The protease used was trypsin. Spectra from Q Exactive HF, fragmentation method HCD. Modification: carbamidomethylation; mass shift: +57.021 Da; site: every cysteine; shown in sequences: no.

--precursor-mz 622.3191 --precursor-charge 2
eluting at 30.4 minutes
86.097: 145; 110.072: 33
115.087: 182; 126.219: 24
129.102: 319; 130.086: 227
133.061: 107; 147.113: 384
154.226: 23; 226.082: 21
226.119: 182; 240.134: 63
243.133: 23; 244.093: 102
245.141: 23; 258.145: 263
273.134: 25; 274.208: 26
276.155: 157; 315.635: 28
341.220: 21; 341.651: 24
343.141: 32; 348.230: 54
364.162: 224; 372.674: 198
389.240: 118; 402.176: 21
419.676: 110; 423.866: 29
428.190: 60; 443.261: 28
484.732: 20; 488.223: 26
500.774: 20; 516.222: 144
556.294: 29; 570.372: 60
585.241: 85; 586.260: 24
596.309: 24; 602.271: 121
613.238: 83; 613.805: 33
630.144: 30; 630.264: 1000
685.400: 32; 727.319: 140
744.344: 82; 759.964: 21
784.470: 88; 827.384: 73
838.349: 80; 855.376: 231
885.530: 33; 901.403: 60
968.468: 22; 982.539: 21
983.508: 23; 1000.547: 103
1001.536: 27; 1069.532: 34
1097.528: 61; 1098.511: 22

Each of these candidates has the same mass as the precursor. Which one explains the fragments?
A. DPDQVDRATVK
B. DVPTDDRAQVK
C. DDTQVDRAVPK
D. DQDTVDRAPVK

Answer: D (DQDTVDRAPVK). Count of matched b and y ions: 2 for A, 2 for B, 6 for C and 10 for D.

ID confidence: confident, 99%
Annotation:
* 129.102 = y(1)-H2O
* 130.086 = y(1)-NH3
* 147.113 = y(1)
* 226.082 = b(2)-H2O
* 244.093 = b(2)
* 443.261 = y(8)++
* 500.774 = y(9)++
* 556.294 = y(10)-NH3++
* 570.372 = y(5)
* 613.805 = precursor-NH3++
* 685.400 = y(6)
* 784.470 = y(7)
* 901.403 = b(8)
* 982.539 = y(9)-H2O
* 983.508 = y(9)-NH3
* 1000.547 = y(9)
* 1069.532 = a(10)
* 1097.528 = b(10)